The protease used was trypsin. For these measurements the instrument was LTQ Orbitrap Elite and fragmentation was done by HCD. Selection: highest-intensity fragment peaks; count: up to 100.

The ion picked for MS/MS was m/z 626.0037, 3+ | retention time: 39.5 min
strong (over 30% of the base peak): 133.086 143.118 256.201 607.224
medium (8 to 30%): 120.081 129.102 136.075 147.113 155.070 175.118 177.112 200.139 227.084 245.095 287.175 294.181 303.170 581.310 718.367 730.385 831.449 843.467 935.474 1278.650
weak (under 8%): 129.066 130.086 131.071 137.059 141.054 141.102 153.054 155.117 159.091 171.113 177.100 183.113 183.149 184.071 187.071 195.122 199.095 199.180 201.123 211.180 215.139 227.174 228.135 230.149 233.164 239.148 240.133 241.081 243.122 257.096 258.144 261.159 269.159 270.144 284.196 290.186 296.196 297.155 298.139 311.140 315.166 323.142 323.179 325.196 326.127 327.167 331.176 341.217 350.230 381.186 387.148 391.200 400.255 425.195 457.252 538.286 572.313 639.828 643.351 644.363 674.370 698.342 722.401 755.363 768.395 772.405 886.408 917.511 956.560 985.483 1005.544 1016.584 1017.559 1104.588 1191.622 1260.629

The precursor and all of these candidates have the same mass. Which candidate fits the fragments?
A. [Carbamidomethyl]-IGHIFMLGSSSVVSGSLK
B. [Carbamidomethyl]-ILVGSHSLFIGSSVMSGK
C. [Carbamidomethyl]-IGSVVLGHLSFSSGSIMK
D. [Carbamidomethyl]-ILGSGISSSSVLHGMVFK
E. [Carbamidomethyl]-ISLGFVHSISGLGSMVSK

The answer is D. How many b and y ions does each candidate match? 3 for A, 3 for B, 4 for C, 15 for D and 4 for E.

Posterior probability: 0.85
Ions assigned: immonium F (120.081) | y1-H2O+ (129.102) | y1-NH3+ (130.086) | a1+ (143.118) | y1+ (147.113) | b1+ (171.113) | int LGS-H2O (240.133) | a2+ (256.201) | int LGS (258.144) | b2+ (284.196) | y2+ (294.181) | int LGSG (315.166) | int HGM (326.127) | b3+ (341.217) | int HGMV (425.195) | y8-NH3++ (457.252) | y5+ (581.310) | y12++ (639.828) | y6+ (718.367) | y15++ (768.395) | b8+ (772.405) | y7+ (831.449) | y9+ (1017.559) | y10+ (1104.588) | y11+ (1191.622) | y12-H2O+ (1260.629) | y12+ (1278.650)